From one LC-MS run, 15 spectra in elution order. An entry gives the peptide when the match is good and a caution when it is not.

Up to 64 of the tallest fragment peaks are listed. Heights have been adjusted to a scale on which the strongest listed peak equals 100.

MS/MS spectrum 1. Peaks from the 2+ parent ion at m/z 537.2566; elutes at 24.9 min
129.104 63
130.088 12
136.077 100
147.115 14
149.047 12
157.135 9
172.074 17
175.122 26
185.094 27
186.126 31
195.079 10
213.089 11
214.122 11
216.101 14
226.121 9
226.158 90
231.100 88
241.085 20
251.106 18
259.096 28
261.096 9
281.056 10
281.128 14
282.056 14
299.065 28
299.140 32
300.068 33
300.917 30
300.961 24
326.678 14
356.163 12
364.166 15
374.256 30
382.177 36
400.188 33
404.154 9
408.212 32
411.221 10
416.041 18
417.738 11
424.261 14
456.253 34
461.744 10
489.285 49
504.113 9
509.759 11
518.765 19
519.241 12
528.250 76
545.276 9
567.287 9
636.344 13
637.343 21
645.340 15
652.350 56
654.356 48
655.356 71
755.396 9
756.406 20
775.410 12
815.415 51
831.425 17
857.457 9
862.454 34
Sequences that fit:
#1 EEYYDAKR (0.80)
#2 something else (0.20)
Peak labels: {"136.08": "Imm-Y", "175.12": "y1", "231.10": "a2", "241.09": "b2-H2O", "259.10": "b2", "326.68": "y5++", "374.26": "y3", "404.15": "b3-H2O", "408.21": "y6++", "489.29": "y4", "528.25": "precursor-H2O++", "652.35": "y5", "815.42": "y6"}

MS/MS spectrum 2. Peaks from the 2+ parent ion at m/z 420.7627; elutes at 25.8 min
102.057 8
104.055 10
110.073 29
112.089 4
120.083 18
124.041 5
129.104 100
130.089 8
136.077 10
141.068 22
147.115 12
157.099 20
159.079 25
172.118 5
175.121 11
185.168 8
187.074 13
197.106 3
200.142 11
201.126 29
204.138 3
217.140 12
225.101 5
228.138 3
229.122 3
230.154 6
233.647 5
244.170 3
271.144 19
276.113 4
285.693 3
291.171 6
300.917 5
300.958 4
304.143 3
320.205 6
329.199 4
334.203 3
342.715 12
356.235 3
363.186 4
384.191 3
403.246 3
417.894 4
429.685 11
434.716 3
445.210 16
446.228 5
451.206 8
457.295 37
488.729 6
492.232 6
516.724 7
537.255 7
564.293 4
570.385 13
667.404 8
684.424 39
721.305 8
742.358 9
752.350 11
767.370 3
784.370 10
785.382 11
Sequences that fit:
#1 GVNIGRPK (0.80)
#2 something else (0.20)
Peak labels: {"112.09": "Imm-R-NH3", "129.10": "a2", "130.09": "y1-NH3", "147.12": "y1", "157.10": "b2", "244.17": "y2", "271.14": "b3", "285.69": "y5++", "334.20": "y6-NH3++", "342.72": "y6++", "457.30": "y4", "570.39": "y5", "667.40": "y6-NH3", "684.42": "y6"}
Another precursor seems to contribute: GEPSHGMIC(cam)SGK (3+, m/z 420.53): b2 187.07, y2 204.14, y3 291.17, y4 451.21, y5 564.29, y7 752.35

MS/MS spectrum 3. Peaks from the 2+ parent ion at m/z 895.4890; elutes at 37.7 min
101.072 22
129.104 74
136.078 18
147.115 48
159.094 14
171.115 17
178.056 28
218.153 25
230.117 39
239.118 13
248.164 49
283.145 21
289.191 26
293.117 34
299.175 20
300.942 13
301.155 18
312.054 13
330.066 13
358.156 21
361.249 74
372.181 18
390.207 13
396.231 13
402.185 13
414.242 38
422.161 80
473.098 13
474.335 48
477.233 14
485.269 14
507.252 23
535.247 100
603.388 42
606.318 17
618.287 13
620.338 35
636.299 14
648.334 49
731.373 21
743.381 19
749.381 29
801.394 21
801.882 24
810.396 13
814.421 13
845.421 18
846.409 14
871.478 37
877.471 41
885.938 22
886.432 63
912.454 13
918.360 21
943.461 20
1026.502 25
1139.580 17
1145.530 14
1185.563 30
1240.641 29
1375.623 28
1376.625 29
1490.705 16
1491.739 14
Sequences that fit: unidentified

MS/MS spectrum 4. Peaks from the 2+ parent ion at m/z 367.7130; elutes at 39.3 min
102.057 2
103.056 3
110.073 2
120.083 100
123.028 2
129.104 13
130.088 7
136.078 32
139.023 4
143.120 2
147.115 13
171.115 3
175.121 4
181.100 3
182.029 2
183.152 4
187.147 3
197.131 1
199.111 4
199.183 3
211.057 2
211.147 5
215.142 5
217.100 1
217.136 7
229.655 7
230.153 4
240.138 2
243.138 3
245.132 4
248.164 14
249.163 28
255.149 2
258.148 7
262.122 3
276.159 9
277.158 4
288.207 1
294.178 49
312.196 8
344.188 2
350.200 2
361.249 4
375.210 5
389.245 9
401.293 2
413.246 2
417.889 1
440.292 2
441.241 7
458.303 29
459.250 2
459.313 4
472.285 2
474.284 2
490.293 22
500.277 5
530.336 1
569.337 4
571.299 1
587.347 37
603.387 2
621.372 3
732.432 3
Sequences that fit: unknown

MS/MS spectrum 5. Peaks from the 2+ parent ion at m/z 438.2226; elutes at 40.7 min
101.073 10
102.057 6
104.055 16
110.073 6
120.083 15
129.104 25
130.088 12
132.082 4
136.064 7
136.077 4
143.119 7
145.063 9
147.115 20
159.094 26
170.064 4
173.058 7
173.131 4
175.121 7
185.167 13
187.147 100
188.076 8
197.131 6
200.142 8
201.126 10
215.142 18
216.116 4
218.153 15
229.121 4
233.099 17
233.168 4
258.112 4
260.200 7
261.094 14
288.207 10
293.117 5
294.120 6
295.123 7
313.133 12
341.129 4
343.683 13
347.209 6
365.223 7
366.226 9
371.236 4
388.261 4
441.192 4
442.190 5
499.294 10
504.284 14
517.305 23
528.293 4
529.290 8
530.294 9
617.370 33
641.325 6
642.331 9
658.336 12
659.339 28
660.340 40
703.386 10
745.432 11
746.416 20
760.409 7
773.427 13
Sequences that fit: not identified

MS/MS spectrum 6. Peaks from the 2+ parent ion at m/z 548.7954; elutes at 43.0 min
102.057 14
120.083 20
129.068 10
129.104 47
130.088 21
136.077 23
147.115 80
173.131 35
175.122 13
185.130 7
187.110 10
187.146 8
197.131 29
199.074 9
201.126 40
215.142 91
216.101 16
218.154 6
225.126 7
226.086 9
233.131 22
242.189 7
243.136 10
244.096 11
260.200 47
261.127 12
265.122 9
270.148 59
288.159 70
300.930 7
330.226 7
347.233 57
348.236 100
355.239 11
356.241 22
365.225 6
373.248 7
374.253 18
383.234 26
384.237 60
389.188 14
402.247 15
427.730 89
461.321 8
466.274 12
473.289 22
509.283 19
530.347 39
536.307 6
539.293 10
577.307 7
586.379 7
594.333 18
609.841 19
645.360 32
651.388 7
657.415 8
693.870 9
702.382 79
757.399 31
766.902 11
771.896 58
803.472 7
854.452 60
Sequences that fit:
#1 EIPYQTFAK (0.99)
From protein: Isopentenyl-diphosphate delta-isomerase (fni, A0AAW9JZC8)
Peak labels: {"102.06": "a1", "120.08": "Imm-F", "129.10": "y1-H2O", "130.09": "y1-NH3", "136.08": "Imm-Y", "147.12": "y1", "201.13": "y2-NH3", "215.14": "a2", "218.15": "y2", "225.13": "b2-H2O", "243.14": "b2", "365.23": "y3", "389.19": "int. PYQ", "427.73": "y7++", "466.27": "y4", "577.31": "y5-NH3", "594.33": "y5", "757.40": "y6", "854.45": "y7"}

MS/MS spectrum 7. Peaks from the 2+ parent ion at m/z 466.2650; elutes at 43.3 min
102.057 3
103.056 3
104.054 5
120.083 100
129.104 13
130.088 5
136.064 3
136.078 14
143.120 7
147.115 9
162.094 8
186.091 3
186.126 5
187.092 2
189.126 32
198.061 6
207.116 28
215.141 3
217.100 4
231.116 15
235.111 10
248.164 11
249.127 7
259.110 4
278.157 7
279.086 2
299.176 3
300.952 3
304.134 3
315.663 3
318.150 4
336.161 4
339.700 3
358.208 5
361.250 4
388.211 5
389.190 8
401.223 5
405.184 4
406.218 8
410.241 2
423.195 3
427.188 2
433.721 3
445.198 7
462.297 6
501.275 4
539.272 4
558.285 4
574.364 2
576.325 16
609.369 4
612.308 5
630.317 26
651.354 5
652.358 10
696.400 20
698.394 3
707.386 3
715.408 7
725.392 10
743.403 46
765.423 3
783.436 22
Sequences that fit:
#1 GKSVEEILG (0.45)
#2 something else (0.55)
Peak labels: {"102.06": "Imm-E", "186.13": "b2", "189.13": "y2", "315.66": "b6++", "445.20": "int. SVEE", "501.28": "b5", "612.31": "b6-H2O", "630.32": "b6", "715.41": "a7", "725.39": "b7-H2O", "743.40": "b7"}

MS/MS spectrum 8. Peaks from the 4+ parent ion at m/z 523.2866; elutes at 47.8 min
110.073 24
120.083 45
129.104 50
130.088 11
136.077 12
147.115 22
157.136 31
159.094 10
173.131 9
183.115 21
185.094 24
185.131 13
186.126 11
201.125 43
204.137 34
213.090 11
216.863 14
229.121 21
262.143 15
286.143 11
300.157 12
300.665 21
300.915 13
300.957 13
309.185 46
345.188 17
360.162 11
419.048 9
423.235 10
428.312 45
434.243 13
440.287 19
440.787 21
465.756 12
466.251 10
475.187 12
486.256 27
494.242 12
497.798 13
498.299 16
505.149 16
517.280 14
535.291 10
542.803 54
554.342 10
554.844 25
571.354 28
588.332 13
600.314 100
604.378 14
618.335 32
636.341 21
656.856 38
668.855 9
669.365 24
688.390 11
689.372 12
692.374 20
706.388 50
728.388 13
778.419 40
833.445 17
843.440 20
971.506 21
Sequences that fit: no peptide assigned

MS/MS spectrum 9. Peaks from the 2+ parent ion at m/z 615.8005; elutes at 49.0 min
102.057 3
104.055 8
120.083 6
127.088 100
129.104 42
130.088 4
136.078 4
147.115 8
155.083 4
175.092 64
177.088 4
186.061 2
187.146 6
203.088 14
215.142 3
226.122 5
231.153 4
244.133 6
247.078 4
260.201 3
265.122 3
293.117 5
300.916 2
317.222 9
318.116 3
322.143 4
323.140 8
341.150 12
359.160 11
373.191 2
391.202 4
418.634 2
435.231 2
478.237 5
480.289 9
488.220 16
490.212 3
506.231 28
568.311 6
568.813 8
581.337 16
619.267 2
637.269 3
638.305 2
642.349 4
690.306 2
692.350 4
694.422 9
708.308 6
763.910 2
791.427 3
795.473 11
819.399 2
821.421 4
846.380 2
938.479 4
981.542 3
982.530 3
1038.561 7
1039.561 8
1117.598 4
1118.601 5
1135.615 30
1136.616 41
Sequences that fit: no confident match

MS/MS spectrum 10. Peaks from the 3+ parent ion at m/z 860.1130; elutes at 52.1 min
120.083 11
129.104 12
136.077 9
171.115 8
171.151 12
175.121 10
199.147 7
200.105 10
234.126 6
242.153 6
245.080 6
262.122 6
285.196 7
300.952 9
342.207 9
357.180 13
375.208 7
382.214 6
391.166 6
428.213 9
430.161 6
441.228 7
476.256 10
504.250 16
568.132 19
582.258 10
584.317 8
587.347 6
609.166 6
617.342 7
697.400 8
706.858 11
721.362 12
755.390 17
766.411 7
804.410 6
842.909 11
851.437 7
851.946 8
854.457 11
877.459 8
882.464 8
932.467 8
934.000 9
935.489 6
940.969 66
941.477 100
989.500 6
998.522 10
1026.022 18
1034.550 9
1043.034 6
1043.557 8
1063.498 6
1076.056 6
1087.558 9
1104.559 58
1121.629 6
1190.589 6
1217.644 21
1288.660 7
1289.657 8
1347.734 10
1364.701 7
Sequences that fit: unknown

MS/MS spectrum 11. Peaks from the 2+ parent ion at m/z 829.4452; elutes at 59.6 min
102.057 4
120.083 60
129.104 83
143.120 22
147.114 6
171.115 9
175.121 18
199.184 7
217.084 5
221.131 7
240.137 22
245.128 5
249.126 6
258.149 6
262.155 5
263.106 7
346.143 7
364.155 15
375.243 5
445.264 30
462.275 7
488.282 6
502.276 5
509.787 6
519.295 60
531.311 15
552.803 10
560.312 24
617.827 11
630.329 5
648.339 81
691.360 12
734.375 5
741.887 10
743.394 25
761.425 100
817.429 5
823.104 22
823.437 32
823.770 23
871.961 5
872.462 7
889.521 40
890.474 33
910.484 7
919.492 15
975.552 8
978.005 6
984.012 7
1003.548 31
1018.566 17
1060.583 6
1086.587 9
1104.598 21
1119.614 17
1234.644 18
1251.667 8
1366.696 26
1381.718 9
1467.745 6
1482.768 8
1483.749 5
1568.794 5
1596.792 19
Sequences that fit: none found

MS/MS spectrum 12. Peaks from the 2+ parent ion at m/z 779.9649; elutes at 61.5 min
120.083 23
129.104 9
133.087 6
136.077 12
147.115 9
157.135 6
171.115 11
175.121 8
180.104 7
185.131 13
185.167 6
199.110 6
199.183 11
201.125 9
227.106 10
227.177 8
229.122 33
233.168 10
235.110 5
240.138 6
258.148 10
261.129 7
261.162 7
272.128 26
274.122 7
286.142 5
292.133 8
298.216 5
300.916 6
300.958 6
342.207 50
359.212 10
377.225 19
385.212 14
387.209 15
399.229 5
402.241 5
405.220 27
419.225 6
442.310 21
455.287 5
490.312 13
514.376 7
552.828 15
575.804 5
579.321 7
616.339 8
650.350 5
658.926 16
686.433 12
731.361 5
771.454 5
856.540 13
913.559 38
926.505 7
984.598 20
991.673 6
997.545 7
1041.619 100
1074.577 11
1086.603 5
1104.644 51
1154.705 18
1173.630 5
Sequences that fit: no reliable match

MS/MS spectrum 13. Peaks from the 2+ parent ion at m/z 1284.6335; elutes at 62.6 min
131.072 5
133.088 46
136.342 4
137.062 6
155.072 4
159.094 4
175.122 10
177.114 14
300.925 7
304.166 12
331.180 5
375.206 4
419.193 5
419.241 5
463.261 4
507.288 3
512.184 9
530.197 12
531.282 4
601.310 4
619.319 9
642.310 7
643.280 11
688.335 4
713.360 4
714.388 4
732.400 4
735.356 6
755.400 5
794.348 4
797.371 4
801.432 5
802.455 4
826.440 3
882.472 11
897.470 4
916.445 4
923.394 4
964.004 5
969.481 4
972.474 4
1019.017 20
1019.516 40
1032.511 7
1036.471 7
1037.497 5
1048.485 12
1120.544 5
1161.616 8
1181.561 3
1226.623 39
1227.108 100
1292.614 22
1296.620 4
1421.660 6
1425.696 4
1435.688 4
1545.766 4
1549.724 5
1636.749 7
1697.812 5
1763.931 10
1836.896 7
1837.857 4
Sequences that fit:
#1 AFETGLISLSQEPFPTDSYYFR (0.90)
From protein: CamS family sex pheromone protein (RAK27_08380, A0AAW9K4Q2)
Peak labels: {"175.12": "y1", "601.31": "b6-H2O", "619.32": "b6", "714.39": "b7-H2O", "732.40": "b7", "735.36": "y5", "801.43": "b8-H2O", "1048.49": "y8", "1292.61": "y10", "1421.66": "y11", "1549.72": "y12", "1636.75": "y13"}

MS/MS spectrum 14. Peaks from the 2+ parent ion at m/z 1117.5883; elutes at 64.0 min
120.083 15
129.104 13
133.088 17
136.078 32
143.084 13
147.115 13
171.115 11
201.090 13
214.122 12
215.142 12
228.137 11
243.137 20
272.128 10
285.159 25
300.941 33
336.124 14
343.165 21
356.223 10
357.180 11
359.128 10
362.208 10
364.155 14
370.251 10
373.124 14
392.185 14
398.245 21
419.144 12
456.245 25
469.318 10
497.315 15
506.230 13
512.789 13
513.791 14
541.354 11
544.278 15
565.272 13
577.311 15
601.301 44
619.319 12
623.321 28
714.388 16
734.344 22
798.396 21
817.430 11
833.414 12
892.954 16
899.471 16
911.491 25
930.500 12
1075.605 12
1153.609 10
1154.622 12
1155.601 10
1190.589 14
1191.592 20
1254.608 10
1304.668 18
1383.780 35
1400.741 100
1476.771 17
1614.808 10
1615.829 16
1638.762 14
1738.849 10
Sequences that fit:
#1 IGGEEFALLIENESLEETLK (0.80)
#2 something else (0.20)
Peak labels: {"120.08": "Imm-F", "129.10": "y1-H2O", "147.12": "y1", "171.12": "b2", "228.14": "b3", "356.22": "int. LIE", "357.18": "b4", "619.32": "y5", "817.43": "b8", "930.50": "b9", "1154.62": "b11-H2O", "1191.59": "y10", "1304.67": "y11", "1400.74": "y12-NH3", "1615.83": "b15"}
Another precursor seems to contribute: GINLVVEEGDFYALLGPNGAGK (2+, m/z 1117.09): b3 285.16, b4 398.25, b5 497.32, b9 911.49

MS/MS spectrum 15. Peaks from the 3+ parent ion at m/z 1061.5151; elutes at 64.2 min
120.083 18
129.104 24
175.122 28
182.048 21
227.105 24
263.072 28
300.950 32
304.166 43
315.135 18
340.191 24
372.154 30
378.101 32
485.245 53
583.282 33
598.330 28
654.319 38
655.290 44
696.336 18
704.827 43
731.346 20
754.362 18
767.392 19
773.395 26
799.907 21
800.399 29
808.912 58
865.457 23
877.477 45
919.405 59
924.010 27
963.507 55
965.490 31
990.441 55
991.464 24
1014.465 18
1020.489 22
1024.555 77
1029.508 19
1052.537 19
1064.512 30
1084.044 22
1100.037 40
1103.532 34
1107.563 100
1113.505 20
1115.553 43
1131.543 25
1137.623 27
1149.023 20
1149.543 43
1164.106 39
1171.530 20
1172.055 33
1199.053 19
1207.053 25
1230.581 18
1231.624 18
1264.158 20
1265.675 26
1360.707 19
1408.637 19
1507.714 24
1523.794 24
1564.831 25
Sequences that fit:
#1 DM(ox)DYDSLLPALEAGKVDMVIAGMNPTDER (0.90)
From protein: ABC transporter substrate-binding protein/permease (RAK27_05970, A0AAW9K7D5)
Peak labels: {"175.12": "y1", "263.07": "b2", "304.17": "y2", "378.10": "b3", "731.35": "y6", "919.41": "y8", "990.44": "y9", "1103.53": "y10", "1107.56": "y21++", "1164.11": "y22++", "1264.16": "y24++"}

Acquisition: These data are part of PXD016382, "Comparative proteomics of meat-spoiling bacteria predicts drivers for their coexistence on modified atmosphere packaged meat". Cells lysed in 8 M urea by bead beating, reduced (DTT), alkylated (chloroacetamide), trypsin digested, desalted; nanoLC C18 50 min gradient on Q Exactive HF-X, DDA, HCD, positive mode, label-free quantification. Conditions of this sample: material: bacterial cells; medium: meat simulation medium; time: exponential growth phase. Proteolytic enzyme: trypsin. Peptides were fragmented with HCD and the spectra were recorded on Q Exactive HF-X.